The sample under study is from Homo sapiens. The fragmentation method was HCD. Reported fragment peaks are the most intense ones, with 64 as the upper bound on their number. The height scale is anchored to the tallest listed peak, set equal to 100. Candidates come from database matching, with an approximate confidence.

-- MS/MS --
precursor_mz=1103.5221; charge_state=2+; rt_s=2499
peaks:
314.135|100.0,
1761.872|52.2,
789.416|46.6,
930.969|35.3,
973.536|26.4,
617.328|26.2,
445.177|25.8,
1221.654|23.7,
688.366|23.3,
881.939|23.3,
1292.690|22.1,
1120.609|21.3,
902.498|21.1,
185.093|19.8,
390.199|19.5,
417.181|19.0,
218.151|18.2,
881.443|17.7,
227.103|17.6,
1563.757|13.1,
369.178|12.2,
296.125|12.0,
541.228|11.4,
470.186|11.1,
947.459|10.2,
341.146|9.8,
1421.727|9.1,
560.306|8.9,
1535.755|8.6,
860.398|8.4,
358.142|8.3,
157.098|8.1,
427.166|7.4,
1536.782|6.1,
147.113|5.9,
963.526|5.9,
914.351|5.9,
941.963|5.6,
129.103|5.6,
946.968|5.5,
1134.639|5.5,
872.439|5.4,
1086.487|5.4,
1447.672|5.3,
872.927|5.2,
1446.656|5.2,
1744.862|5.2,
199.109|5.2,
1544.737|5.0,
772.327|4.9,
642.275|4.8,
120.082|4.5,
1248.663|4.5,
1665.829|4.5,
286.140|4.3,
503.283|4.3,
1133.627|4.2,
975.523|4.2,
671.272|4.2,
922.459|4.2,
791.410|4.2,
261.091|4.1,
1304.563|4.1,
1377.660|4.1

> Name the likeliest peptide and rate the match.
1) SPEMPENEATFAITAGGIGDAK	99%

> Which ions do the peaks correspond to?
147.113 y(1) | 218.151 y(2) | 390.199 y(4) | 503.283 y(5) | 560.306 y(6) | 617.328 y(7) | 688.366 y(8) | 789.416 y(9) | 902.498 y(10) | 973.536 y(11) | 1120.609 y(12) | 1221.654 y(13) | 1292.690 y(14) | 1421.727 y(15) | 1761.872 y(18) | 881.443 y(18) 2+ | 946.968 y(19) 2+ | 185.093 b(2) | 314.135 b(3) | 445.177 b(4) | 671.272 b(6) | 914.351 b(8) | 1304.563 b(12) | 129.103 y(1)-H2O | 872.439 y(18)-H2O 2+ | 872.927 y(18)-NH3 2+ | 296.125 b(3)-H2O | 427.166 b(4)-H2O | 157.098 a(2) | 286.140 a(3) | 417.181 a(4) | 199.109 int(PE-CO) | 227.103 int(PE) | 261.091 int(EM) | 341.146 int(PEN) | 358.142 int(PEM) | 541.228 int(PENEA) | 642.275 int(PENEAT) | 120.082 Imm-F | 881.939 y(18) 2+ isotope